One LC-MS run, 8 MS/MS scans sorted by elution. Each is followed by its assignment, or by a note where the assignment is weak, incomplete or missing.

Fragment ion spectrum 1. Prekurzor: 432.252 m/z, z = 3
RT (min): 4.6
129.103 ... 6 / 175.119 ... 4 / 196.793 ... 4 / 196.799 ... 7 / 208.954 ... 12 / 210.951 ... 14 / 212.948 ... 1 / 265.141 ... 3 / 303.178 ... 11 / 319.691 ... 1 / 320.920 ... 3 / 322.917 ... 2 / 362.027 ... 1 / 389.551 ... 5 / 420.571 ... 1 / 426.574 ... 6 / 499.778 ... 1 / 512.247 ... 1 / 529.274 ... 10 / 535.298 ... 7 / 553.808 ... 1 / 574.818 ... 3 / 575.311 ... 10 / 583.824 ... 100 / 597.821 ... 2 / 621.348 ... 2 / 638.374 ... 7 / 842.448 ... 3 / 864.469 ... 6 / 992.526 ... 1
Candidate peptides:
1. KPARGQKPEQR: almost certain
Ions assigned: y1 = 175.119, y4++ = 265.141, y2 = 303.178, b6++ = 319.691, y10+++ = 389.551, p-NH3+++ = 426.574, y8++ = 499.778, y4-NH3 = 512.247, y4 = 529.274, y9++ = 535.298, y10-H2O++ = 574.818, y10-NH3++ = 575.311, y10++ = 583.824, b6-NH3 = 621.348, b6 = 638.374, y7 = 842.448

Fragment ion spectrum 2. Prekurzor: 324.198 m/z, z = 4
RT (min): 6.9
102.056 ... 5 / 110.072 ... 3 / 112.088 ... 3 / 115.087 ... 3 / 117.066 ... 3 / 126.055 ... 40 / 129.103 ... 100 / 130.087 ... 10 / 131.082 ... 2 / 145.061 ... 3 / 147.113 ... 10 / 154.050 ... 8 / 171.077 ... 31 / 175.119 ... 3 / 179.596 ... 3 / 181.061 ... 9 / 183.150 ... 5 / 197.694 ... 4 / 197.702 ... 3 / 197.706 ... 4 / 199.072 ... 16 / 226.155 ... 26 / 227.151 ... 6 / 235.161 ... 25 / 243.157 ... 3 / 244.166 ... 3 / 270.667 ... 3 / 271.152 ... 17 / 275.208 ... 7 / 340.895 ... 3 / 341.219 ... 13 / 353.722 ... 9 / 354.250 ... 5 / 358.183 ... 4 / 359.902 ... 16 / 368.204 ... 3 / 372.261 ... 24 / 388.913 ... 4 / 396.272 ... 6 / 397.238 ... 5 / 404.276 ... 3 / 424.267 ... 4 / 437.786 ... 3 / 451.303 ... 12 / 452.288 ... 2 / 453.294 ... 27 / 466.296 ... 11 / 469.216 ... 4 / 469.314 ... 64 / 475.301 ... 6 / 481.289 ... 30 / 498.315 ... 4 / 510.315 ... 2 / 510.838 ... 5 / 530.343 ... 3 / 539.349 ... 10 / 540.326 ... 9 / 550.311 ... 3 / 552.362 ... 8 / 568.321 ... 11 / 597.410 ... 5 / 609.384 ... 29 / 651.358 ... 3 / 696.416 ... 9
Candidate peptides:
1. ESGGRPIKPPKK: almost certain
Ions assigned: a1 = 102.056, immonium R-NH3 = 112.088, y1-H2O = 129.103, y1-NH3 = 130.087, y1 = 147.113, b2-H2O = 199.072, y4++ = 235.161, int GGR = 271.152, y2 = 275.208, y9+++ = 340.895, y3-H2O = 354.250, int SGGR = 358.183, y10+++ = 359.902, int GGRP = 368.204, y3 = 372.261, y11+++ = 388.913, y7++ = 404.276, int GRPI = 424.267, y4-H2O = 451.303, y4-NH3 = 452.288, b5-H2O = 469.216, y4 = 469.314, y9++ = 510.838, y10++ = 539.349, y5 = 597.410

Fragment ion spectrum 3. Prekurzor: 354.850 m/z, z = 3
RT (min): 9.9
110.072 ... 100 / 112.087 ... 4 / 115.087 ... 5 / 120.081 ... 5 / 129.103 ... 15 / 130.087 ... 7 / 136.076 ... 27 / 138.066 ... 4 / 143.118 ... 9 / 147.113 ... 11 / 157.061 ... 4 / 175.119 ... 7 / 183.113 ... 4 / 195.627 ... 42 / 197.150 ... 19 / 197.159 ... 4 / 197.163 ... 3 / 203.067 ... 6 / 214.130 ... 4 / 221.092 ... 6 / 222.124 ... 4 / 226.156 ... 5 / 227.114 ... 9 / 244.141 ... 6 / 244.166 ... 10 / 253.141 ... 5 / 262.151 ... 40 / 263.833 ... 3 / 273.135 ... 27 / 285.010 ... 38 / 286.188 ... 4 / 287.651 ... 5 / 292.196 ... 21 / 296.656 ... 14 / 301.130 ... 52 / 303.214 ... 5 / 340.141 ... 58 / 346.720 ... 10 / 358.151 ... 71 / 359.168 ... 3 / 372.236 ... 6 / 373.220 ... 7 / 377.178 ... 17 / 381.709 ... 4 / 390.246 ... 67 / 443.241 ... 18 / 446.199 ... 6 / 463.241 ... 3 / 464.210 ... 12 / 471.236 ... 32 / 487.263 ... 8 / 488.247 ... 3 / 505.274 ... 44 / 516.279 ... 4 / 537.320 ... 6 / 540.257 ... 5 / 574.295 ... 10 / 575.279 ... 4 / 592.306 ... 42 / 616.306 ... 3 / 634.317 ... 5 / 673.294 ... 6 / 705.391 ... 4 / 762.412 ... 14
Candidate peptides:
1. HYGLSDSRK: almost certain
Ions assigned: immonium H = 110.072, immonium R-NH3 = 112.087, y1-H2O = 129.103, y1-NH3 = 130.087, immonium Y = 136.076, y1 = 147.113, y3++ = 195.627, int SD = 203.067, int YG = 221.092, b4-H2O++ = 227.114, int SR = 244.141, y4++ = 253.141, a2 = 273.135, y2-NH3 = 286.188, y5-H2O++ = 287.651, y5++ = 296.656, b2 = 301.130, y2 = 303.214, b3-H2O = 340.141, b3 = 358.151, int DSR = 359.168, y3-H2O = 372.236, y3-NH3 = 373.220, y7++ = 381.709, y3 = 390.246, a4 = 443.241, int SDSR = 446.199, y8++ = 463.241, b4 = 471.236, y4-H2O = 487.263, y4-NH3 = 488.247, y4 = 505.274, b5-H2O = 540.257, y5-H2O = 574.295, y5-NH3 = 575.279, y5 = 592.306, b6 = 673.294, y6 = 705.391, y7 = 762.412

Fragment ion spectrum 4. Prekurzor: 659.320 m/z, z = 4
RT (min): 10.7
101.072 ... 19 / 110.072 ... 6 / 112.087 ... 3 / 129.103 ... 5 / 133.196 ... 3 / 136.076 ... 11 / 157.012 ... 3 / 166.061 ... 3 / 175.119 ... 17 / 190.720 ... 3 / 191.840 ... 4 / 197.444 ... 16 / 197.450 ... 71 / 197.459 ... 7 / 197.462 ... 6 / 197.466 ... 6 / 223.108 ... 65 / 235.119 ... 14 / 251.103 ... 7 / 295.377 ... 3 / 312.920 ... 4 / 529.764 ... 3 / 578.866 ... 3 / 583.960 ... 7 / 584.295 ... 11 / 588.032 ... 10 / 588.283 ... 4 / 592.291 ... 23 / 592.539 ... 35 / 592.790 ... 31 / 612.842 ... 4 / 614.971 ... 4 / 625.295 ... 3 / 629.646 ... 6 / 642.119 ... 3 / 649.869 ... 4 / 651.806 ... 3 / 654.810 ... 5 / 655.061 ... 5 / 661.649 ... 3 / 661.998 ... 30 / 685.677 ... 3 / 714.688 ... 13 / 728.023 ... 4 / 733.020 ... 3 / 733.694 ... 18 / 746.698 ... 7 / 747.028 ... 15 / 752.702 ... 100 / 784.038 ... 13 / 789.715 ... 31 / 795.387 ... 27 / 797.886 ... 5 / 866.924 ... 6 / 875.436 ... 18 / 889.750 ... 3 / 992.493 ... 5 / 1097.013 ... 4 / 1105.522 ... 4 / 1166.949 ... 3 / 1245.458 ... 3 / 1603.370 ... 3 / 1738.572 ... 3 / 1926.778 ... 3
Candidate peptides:
1. SYQGGSAPHPSGRPTHHGYSQNRR: highly likely
Ions assigned: immonium Q = 101.072, immonium H = 110.072, immonium R-NH3 = 112.087, immonium Y = 136.076, y1 = 175.119, a2 = 223.108, int PH = 235.119, b2 = 251.103, y15+++ = 583.960, y15+++ isotope = 584.295, y16+++ = 629.646, p-H2O++++ = 654.810, p-NH3++++ = 655.061, y17+++ = 661.998, y18+++ = 685.677, y19+++ = 714.688, y20+++ = 733.694, y21+++ = 752.702, y22+++ = 795.387, y15-NH3++ = 866.924, y15++ = 875.436, y17++ = 992.493

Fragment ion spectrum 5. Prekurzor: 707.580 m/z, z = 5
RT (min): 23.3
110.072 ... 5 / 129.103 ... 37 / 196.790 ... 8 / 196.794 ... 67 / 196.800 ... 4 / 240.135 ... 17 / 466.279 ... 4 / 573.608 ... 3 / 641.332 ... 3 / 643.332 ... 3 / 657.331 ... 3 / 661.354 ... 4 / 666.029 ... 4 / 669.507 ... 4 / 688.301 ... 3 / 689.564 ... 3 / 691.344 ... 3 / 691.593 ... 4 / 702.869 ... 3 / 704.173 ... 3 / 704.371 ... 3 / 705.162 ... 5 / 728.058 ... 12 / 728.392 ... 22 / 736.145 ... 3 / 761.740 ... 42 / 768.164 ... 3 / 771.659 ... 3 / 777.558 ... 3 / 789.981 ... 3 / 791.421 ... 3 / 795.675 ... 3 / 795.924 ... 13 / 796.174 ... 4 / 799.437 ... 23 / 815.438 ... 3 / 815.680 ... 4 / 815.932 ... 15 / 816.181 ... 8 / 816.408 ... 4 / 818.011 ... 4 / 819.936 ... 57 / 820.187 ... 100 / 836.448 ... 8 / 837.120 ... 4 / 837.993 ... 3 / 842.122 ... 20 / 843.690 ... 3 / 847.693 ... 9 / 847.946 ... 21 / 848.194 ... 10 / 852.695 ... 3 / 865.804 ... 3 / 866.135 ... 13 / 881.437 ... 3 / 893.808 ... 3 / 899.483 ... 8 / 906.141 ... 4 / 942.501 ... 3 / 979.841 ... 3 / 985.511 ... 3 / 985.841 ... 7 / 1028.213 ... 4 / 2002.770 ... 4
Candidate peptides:
1. KEPPKEETAQLTGPEAGRKPARGVGSGGQGPPPPR: highly likely
Ions assigned: b2-H2O = 240.135, y4 = 466.279, p-NH3^5 = 704.173, p-NH3^5 isotope = 704.371, y23+++ = 728.058, y23+++ isotope = 728.392, y24+++ = 761.740, b22+++ = 791.421, y25+++ = 799.437, y26+++ = 842.122, y27+++ = 865.804, y28+++ = 899.483, y29+++ = 942.501, y30+++ = 985.511, y30+++ isotope = 985.841, y31+++ = 1028.213

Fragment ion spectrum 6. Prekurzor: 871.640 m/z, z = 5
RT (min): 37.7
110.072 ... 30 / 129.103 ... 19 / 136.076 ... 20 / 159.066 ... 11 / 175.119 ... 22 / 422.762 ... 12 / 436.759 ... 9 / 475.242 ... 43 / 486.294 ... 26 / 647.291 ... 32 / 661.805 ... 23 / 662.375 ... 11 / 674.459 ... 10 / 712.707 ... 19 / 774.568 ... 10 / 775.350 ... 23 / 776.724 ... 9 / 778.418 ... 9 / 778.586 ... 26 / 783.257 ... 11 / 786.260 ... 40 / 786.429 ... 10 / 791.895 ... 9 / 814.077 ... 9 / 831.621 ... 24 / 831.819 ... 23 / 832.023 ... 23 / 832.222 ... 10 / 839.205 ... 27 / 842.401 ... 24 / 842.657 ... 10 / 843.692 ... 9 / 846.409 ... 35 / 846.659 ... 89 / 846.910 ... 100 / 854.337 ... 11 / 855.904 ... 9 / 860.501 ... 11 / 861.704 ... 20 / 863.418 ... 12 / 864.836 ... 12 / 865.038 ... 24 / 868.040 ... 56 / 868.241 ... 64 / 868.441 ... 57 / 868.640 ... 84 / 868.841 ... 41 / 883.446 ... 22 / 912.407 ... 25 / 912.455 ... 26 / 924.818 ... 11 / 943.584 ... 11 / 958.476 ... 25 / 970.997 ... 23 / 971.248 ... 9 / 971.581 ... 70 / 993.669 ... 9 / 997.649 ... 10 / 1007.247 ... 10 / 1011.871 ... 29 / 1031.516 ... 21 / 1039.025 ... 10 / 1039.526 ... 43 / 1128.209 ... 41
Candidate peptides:
1. LSPARHPLVPN(deam)QGDHSAHLPRPQQHFLPNQAHQGDHYR: about even
2. LSPARHPLVPNQ(deam)GDHSAHLPRPQQHFLPNQAHQGDHYR: less likely
3. LSPARHPLVPNQGDHSAHLPRPQQHFLPNQAHQGDHYR with an M+1 precursor: less likely
4. LSPARHPLVPNQGDHSAHLPRPQ(deam)QHFLPNQAHQGDHYR: less likely
Ions assigned, taking the likeliest candidate: immonium H = 110.072, immonium Y = 136.076, y1 = 175.119, b8++ = 436.759, y3 = 475.242, b9++ = 486.294, y5 = 647.291, y11++ = 661.805, b6 = 662.375, y6 = 775.350, y36^5 = 831.621, y36^5 isotope = 831.819, y36^5 2nd isotope = 832.023, y36^5 3rd isotope = 832.222, p-H2O^5 = 868.040, p-NH3^5 = 868.241, p-NH3^5 isotope = 868.441, p-NH3^5 2nd isotope = 868.640, p-NH3^5 3rd isotope = 868.841, y7 = 912.407, b25+++ = 924.818, a9 = 943.584, b18++ = 958.476, b9 = 971.581

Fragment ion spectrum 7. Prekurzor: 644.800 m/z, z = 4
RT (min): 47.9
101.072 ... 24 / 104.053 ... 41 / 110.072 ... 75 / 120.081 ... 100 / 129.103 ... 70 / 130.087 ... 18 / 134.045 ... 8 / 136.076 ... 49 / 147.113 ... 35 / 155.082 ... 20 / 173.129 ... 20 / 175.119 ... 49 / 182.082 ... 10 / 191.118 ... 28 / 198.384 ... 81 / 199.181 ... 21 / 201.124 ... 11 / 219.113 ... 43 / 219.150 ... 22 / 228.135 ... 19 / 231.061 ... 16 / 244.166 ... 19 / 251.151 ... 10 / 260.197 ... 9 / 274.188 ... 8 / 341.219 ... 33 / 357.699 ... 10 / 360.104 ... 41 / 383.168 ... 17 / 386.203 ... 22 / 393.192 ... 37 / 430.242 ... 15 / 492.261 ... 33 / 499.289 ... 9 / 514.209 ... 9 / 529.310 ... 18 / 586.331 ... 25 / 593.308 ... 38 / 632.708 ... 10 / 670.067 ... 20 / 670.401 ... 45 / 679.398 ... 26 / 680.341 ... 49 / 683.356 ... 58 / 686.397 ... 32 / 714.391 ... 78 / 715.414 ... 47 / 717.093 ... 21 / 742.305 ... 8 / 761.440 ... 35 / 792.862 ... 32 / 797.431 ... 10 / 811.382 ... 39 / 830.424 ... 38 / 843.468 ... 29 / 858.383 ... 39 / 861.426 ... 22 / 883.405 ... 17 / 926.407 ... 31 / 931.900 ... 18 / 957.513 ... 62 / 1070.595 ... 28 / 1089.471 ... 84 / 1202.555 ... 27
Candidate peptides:
1. RTATVGGAM(ox)MGSTHIYDMSTVMSR: almost certain
Ions assigned: immonium M = 104.053, immonium H = 110.072, immonium Y = 136.076, int TV-CO = 173.129, y1 = 175.119, int TV = 201.124, int HI = 251.151, b8++ = 357.699, int GSTH = 383.168, y3 = 393.192, b4 = 430.242, y4 = 492.261, b5 = 529.310, b6 = 586.331, y5 = 593.308, y6 = 680.341, a8 = 686.397, b8 = 714.391, y14++ = 792.862, b9-CH4SO = 797.431, y7 = 811.382, y15++ = 858.383, b9 = 861.426, b17++ = 883.405, y8 = 926.407, y16++ = 931.900, y9 = 1089.471, y10 = 1202.555

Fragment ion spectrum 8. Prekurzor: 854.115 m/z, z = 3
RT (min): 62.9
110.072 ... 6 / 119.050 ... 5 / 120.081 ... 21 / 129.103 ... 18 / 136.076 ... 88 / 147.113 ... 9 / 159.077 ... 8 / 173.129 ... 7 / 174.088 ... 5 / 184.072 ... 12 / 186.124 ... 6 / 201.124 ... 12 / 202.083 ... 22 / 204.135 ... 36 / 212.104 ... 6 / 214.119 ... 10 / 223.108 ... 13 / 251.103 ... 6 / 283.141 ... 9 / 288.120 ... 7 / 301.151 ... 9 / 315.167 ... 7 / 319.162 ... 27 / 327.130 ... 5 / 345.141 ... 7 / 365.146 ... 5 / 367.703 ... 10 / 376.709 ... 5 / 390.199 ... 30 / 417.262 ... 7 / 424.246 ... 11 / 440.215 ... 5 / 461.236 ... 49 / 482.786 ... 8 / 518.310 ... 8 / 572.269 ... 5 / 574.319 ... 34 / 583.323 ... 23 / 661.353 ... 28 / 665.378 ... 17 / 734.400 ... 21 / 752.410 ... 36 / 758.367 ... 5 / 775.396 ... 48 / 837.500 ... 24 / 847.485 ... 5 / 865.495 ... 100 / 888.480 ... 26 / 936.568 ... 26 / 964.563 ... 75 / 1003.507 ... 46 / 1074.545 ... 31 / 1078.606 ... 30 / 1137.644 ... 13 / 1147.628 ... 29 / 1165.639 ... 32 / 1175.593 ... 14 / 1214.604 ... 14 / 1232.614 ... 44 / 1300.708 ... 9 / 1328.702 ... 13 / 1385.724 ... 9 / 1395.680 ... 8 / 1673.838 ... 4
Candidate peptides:
1. RLFTFSLVNSYGTADINSLAADGK: almost certain
Ions assigned: immonium F = 120.081, y1-H2O = 129.103, immonium Y = 136.076, y1 = 147.113, int GT = 159.077, int SL-CO = 173.129, int NS-CO = 174.088, int NS-H2O = 184.072, y2-H2O = 186.124, int SL = 201.124, int NS = 202.083, y2 = 204.135, int VN = 214.119, int SY-CO = 223.108, int SY = 251.103, int TAD = 288.120, y3-H2O = 301.151, int INS = 315.167, y3 = 319.162, int GTAD = 345.141, int NSY = 365.146, b6-H2O++ = 367.703, b6++ = 376.709, y4 = 390.199, b3 = 417.262, b7-H2O++ = 424.246, y5 = 461.236, b8++ = 482.786, b4 = 518.310, y6 = 574.319, b10++ = 583.323, y7 = 661.353, b5 = 665.378, b6-H2O = 734.400, b6 = 752.410, y8-NH3 = 758.367, y8 = 775.396, a7 = 837.500, b7-H2O = 847.485, b7 = 865.495, y9 = 888.480, a8 = 936.568, b8 = 964.563, y10 = 1003.507, y11 = 1074.545, b9 = 1078.606, a10 = 1137.644, b10-H2O = 1147.628, b10 = 1165.639, y12 = 1175.593, y13-H2O = 1214.604, y13 = 1232.614, a11 = 1300.708, b11 = 1328.702, b12 = 1385.724, y14 = 1395.680

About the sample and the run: The sample was obtained from Homo sapiens. Conditions of this sample: strain: HEK293; material: cells; fraction: 07. The proteins had been digested by trypsin. Fragmentation by HCD.